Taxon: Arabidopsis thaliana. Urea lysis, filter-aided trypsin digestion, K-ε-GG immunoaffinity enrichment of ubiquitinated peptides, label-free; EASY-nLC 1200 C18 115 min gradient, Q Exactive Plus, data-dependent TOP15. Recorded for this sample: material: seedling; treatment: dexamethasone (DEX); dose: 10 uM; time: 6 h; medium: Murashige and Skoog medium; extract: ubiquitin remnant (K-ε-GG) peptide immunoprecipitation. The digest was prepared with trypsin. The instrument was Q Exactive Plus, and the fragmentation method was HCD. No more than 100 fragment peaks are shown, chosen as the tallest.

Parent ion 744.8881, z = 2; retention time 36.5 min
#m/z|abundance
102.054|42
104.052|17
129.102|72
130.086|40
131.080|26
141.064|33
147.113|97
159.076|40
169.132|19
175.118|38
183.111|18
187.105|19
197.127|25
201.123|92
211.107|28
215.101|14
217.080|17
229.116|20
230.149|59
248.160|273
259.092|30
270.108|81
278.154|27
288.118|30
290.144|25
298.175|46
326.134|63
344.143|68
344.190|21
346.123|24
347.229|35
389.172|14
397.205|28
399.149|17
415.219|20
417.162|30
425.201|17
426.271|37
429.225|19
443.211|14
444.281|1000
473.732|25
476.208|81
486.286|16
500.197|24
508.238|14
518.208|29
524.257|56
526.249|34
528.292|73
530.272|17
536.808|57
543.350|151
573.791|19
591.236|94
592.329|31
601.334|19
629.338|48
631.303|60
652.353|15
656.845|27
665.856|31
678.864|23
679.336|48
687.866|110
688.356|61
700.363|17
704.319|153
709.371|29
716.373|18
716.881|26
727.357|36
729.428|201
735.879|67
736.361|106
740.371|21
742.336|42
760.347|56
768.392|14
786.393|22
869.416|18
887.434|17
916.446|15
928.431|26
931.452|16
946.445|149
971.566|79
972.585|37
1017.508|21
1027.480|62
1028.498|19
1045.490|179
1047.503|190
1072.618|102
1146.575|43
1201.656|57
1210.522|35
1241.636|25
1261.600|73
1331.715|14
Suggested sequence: ASEETK[+114.0429]WVPVTK (high, 99%)
Chemical formula: C66H105N17O22
Theoretical neutral mass: 1487.7620 Da
Precursor error: -0.2 ppm
Matched intensity: 63%
Precursor neutral mass: 1487.762 Da
Order taken from the database: none
Interpreted peaks: 102.054 imm E | 129.102 y(1)-H2O+ | 130.086 y(1)-NH3+ | 131.080 a(2)+ | 141.064 b(2)-H2O+ | 147.113 y(1)+ | 159.076 b(2)+ | 169.132 VP-CO internal | 183.111 VT-H2O internal | 197.127 VP internal | 201.123 VT internal | 217.080 SE internal | 230.149 y(2)-H2O+ | 248.160 y(2)+ | 259.092 EE internal | 270.108 b(3)-H2O+ | 288.118 b(3)+ | 298.175 PVT internal | 344.190 TK[+114.0429] internal | 346.123 SEE internal | 347.229 y(3)+ | 399.149 b(4)-H2O+ | 417.162 b(4)+ | 426.271 y(4)-H2O+ | 429.225 K[+114.0429]W internal | 444.281 y(4)+ | 486.286 y(7)++ | 500.197 b(5)-H2O+ | 518.208 b(5)+ | 528.292 K[+114.0429]WV internal | 530.272 TK[+114.0429]W internal | 536.808 y(8)++ | 543.350 y(5)+ | 592.329 y(9)-H2O++ | 601.334 y(9)++ | 629.338 TK[+114.0429]WV internal | 656.845 y(10)-H2O++ | 665.856 y(10)++ | 700.363 y(11)-H2O++ | 709.371 y(11)++ | 729.428 y(6)+ | 735.879 p-H2O++ | 742.336 b(6)-H2O+ | 760.347 b(6)+ | 971.566 y(7)+ | 1027.480 b(8)-H2O+ | 1045.490 b(8)+ | 1072.618 y(8)+ | 1201.656 y(9)+